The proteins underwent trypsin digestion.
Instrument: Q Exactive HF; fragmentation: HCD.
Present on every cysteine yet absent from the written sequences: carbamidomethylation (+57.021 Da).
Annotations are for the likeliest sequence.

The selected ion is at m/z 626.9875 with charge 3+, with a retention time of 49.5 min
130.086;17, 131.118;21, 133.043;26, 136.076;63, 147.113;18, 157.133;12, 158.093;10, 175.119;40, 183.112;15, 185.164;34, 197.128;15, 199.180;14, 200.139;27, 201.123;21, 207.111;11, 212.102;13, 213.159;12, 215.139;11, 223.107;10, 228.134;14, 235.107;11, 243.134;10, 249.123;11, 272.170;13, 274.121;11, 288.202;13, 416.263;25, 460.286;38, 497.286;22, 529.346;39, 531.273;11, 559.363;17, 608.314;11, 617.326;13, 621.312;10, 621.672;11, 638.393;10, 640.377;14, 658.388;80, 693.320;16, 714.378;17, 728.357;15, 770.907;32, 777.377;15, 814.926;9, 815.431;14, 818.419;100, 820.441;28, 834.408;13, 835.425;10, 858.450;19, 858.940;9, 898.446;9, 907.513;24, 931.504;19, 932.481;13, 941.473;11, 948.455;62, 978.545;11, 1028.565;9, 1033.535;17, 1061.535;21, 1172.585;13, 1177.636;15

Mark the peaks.
imm. C(cam) (133.043); imm. Y (136.076); y1-NH3 (158.093); y1 (175.119); int SL-H2O (183.112); int NL-CO (200.139); int SL (201.123); int EL-CO (215.139); a2 (223.107); int NL (228.134); int EL (243.134); int LC (274.121); y2 (288.202); y3 (416.263); y4 (529.346); b9++ (531.273); p-NH3+++ (621.312); y5-H2O (640.377); y5 (658.388); y13++ (814.926); y13++ isotope (815.431); y6 (818.419); b7 (834.408); y14++ (858.450); y7 (931.504); b8 (948.455); b9 (1061.535)

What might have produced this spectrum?
YSLRQEGNLCELQIR - high

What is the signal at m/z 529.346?
mz=529.346; ion=y4; description=the last 4 residues (LQIR), charge 1+